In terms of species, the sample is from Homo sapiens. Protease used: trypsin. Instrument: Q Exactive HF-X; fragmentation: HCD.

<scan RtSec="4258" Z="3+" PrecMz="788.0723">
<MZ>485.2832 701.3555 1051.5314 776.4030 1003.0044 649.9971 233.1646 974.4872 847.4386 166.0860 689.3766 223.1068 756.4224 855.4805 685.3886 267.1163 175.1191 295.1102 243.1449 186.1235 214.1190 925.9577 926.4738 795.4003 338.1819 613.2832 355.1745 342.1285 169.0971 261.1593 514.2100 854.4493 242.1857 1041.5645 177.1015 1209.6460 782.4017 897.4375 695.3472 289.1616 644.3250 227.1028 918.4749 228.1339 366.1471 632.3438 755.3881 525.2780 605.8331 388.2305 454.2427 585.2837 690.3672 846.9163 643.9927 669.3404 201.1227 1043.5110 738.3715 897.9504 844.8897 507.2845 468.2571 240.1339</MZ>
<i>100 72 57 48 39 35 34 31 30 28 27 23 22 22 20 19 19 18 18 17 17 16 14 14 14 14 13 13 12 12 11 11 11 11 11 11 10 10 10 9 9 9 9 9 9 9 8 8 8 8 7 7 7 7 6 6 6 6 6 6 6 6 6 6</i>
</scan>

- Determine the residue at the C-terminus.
  Arginine, written R.

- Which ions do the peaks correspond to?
  y1 +R	175.1191
y2 +Y	338.1819
y6	738.3715
y7 +G	795.4003
y13++	782.4017
y14++ +E	846.9163
y15++ +T	897.4375
y16++ +G	925.9577
y17++ +P	974.4872
y18++ +G	1003.0044
y19++ +P	1051.5314
y19+++	701.3555
b2 +FL	261.1593
b2-H2O	243.1449
a2	233.1646
internal-LGG	228.1339
internal-PGTEE	514.2100

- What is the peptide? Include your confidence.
  1) FLPGPGTEERLQELGGTLEYR | near certain, 99%